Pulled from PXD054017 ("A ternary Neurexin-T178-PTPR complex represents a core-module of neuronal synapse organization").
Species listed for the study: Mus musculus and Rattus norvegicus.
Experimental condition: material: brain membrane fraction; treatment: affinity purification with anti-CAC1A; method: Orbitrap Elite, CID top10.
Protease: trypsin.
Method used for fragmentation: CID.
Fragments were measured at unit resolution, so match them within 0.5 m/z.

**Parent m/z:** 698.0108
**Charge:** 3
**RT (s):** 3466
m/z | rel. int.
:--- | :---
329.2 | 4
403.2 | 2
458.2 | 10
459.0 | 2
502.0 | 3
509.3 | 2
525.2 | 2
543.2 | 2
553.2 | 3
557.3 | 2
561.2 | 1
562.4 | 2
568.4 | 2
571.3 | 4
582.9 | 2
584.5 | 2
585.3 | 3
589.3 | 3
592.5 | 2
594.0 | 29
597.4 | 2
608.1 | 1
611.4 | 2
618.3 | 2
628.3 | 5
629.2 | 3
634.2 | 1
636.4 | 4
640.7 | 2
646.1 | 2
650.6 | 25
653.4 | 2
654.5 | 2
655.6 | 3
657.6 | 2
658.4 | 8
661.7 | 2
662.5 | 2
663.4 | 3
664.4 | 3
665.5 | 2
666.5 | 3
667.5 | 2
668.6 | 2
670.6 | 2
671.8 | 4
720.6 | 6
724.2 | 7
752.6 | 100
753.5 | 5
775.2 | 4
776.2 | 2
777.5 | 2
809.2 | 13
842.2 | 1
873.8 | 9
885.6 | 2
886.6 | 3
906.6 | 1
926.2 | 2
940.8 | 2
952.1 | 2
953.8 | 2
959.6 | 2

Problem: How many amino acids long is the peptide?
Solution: 18 residues long.

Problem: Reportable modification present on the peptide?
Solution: Yes, specifically carbamidomethylation on C3 and oxidation on M17.

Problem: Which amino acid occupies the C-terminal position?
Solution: Arginine (R)

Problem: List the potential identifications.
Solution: EGC[+57.0215]EIGFIPSPVKLENM[+15.9949]R
Confidence: 0.98
Competing matches: n/a

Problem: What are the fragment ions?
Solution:
- b3-H2O, 329.2
- b4-H2O, 458.2
- b4-H2O+i, 459.0
- b5-H2O, 571.3
- b5, 589.3
- y10^2, 594.0
- b6-H2O, 628.3
- b6-H2O+i, 629.2
- y11^2, 650.6
- y13^2, 752.6
- y14^2, 809.2
- y15^2, 873.8

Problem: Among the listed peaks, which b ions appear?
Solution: b5.